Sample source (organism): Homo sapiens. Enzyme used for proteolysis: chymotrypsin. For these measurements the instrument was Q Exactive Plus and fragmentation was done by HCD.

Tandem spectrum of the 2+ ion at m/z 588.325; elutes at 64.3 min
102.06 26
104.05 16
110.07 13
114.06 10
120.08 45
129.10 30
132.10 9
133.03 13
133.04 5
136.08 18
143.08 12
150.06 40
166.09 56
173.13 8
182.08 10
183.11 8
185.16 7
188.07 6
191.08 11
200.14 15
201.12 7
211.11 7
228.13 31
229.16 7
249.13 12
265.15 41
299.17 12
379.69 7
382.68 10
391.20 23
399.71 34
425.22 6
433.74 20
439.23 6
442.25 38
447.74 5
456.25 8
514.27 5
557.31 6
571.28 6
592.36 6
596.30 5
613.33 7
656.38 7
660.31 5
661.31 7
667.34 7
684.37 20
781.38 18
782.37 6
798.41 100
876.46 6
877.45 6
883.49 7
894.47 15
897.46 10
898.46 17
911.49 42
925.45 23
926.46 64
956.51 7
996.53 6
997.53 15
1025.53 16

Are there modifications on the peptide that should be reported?
Negative.

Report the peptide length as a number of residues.
Length: 10 residues.

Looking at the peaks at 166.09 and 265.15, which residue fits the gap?
The gap is 99.06, which matches valine (V), residue mass 99.07.

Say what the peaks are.
166.09 y1 +F
265.15 y2 +V
228.13 b2 +LN
299.17 b3 +A
684.37 b6 +KEQ
798.41 b7 +N
399.71 b7(2+)
911.49 b8 +I
456.25 b8(2+)
211.11 b2-NH3
667.34 b6-NH3
781.38 b7-NH3
391.20 b7-NH3(2+)
894.47 b8-NH3
447.74 b8-NH3(2+)
200.14 a2
102.06 E immonium
120.08 F immonium

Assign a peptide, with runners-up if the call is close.
LNAKEQNIVF
ID confidence: 0.99
Competing matches: none